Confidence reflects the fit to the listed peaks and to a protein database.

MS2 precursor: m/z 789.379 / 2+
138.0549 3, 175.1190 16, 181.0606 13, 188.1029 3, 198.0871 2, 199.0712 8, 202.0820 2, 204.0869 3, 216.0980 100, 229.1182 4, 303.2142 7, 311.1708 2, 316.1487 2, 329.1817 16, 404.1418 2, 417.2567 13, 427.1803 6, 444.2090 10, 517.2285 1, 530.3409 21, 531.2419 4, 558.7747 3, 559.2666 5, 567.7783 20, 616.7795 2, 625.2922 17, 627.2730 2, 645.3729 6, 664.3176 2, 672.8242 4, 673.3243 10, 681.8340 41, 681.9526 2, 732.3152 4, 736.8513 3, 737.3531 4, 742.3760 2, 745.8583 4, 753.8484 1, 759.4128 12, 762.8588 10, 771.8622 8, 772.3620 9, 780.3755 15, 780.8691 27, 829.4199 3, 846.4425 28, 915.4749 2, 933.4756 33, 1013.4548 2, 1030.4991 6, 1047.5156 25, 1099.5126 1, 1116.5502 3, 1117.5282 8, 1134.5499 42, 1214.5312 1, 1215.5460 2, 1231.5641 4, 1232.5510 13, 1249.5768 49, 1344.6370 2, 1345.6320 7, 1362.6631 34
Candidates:
1) SQLDSNSSNDINKR (confidence 0.99)
Chemical formula: C61H104N22O27 | Cleavages seen: 13 of 13 | Taxon: Homo sapiens
Annotation: 175.1190 y1; 188.1029 a2; 198.0871 b2-H2O; 199.0712 b2-NH3; 202.0820 int(SN); 216.0980 b2; 229.1182 int(LD); 303.2142 y2; 311.1708 b3-H2O; 316.1487 int(LDS); 329.1817 b3; 404.1418 int(DSNS); 417.2567 y3; 427.1803 b4-NH3; 444.2090 b4; 530.3409 y4; 531.2419 b5; 558.7747 y10-H2O²⁺; 559.2666 y10-NH3²⁺; 567.7783 y10²⁺; 616.7795 y11-NH3²⁺; 625.2922 y11²⁺; 627.2730 b6-H2O; 645.3729 y5; 672.8242 y12-H2O²⁺; 673.3243 y12-NH3²⁺; 681.8340 y12²⁺; 732.3152 b7; 736.8513 y13-H2O²⁺; 737.3531 y13-NH3²⁺; 745.8583 y13²⁺; 759.4128 y6; 780.3755 precursor-H2O²⁺; 780.8691 precursor-NH3²⁺; 829.4199 y7-NH3; 846.4425 y7; 933.4756 y8; 1030.4991 y9-NH3; 1047.5156 y9; 1117.5282 y10-NH3; 1134.5499 y10; 1231.5641 y11-H2O; 1232.5510 y11-NH3; 1249.5768 y11; 1345.6320 y12-NH3; 1362.6631 y12

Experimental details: The material is from Homo sapiens. Fragmentation was done with HCD.